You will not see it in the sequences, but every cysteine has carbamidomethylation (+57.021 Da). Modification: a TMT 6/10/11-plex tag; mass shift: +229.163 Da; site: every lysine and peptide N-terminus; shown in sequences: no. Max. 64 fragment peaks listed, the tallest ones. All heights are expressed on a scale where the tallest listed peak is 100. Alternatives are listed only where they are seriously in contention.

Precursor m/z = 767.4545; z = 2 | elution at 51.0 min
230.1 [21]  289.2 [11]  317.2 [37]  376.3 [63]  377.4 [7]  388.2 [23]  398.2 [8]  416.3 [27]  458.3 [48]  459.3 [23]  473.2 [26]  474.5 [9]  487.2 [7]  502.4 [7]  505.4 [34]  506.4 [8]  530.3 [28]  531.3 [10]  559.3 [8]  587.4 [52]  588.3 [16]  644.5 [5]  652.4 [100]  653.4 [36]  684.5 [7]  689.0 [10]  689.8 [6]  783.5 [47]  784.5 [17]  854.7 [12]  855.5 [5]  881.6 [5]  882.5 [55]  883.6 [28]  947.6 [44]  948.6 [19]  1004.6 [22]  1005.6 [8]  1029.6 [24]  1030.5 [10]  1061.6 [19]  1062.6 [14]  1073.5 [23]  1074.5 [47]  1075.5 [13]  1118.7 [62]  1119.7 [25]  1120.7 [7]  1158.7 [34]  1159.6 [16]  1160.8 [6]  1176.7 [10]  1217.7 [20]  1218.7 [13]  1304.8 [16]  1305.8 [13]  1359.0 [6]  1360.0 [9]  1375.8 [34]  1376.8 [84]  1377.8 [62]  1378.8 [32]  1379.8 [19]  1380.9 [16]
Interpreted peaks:
- 376.3: y1+
- 505.4: y2+
- 652.4: y3+
- 947.6: y6+
- 1004.6: y7+
- 1061.6: y8+
- 1118.7: y9+
- 1217.7: y10+
- 317.2: b1+
- 416.3: b2+
- 473.2: b3+
- 530.3: b4+
- 587.4: b5+
- 684.5: b6+
- 783.5: b7+
- 882.5: b8+
- 1029.6: b9+
- 1158.7: b10+
- 487.2: y2-H2O+
- 398.2: b2-H2O+
- 289.2: a1+
- 388.2: a2+
- 502.4: a4+
- 559.3: a5+
- 377.4: y1+ isotope
- 506.4: y2+ isotope
- 588.3: b5+ isotope
- 653.4: y3+ isotope
- 784.5: b7+ isotope
- 883.6: b8+ isotope
- 948.6: y6+ isotope
- 1005.6: y7+ isotope
- 1030.5: b9+ isotope
- 1062.6: y8+ isotope
- 1119.7: y9+ isotope
- 1159.6: b10+ isotope
- 1218.7: y10+ isotope
Candidate: SVGGGPVVFEK
How sure: 99%
Modifications: only the fixed ones
Molecular formula: C65[13C]8H118N14[15N]2O19
Calculated mass: 1532.8968 Da
Explained intensity: 64%
Bonds covered: 10 of 10
Precursor neutral mass: 1532.894 Da
Residues the ladder does not order: none

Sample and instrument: The sample was taken from Pelagomonas calceolata. Sample details: strain: CCMP1756; material: cells; medium: Aquil synthetic seawater; mixed conditions: iron replete, deplete and resupply at high and low light, day and night, plus pooled reference; fraction: 3. Protein cleavage by trypsin. MS/MS on LTQ Orbitrap Velos, fragmentation by CID. Fragment masses are of low resolution, good to about 0.5 m/z.